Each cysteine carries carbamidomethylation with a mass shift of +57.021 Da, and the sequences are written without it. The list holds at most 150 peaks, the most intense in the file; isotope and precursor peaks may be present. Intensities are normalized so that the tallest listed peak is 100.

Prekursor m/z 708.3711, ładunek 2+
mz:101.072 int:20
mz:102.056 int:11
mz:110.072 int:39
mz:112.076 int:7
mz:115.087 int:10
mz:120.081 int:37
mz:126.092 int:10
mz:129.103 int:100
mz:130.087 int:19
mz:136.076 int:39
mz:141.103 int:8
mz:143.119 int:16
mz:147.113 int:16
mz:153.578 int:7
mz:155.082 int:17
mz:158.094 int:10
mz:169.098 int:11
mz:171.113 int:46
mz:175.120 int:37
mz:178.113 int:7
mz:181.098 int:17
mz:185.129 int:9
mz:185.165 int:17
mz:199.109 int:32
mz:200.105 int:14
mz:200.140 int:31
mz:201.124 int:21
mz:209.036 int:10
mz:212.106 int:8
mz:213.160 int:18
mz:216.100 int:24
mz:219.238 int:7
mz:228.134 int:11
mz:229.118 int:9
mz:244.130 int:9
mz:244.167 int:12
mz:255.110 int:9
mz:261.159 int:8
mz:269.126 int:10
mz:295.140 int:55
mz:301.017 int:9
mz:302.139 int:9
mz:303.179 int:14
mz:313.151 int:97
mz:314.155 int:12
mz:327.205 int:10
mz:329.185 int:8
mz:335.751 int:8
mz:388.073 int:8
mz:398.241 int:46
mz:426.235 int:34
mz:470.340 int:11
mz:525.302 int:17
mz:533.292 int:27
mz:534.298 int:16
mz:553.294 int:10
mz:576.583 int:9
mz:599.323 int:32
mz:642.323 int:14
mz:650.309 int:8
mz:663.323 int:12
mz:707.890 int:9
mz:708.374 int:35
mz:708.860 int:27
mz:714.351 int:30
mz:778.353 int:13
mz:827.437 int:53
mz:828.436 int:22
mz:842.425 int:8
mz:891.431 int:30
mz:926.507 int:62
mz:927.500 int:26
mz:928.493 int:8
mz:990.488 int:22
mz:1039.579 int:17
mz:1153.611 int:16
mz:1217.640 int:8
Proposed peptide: PTNIVIDNNLM(+15.99)R
Reliability: very high, 99%
PTMs: oxidation on M11
Monoisotopic mass: 1414.7238 Da
Precursor error: +2.7 ppm
Share of listed intensity explained: 46%
Bonds covered: 7 of 11
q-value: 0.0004
From protein: Antitoxin VapB11 (NITMOv2_3725, A0A0K2GHL0)
Protein positions: 2-13
Precursor neutral mass: 1414.728 Da
Order not fixed by the main ion series: P1-T2, N8-M11
Interpreted peaks: 175.120 -> y1; 663.323 -> y5; 778.353 -> y6; 891.431 -> y7; 990.488 -> y8; 1217.640 -> y10; 199.109 -> b2; 313.151 -> b3; 426.235 -> b4; 525.302 -> b5; 158.094 -> y1-NH3; 599.323 -> y5-CH4SO; 714.351 -> y6-CH4SO; 827.437 -> y7-CH4SO; 926.507 -> y8-CH4SO; 181.098 -> b2-H2O; 295.140 -> b3-H2O; 171.113 -> a2; 398.241 -> a4; 708.374 -> prec^2+; 327.205 -> internal NIV; 329.185 -> internal TNI; 314.155 -> b3 M+1; 828.436 -> y7-CH4SO M+1

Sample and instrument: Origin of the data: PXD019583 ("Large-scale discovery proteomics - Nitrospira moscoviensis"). The sample material stems from Nitrospira moscoviensis. Proteolysis: trypsin. Mass spectrometer: Q Exactive.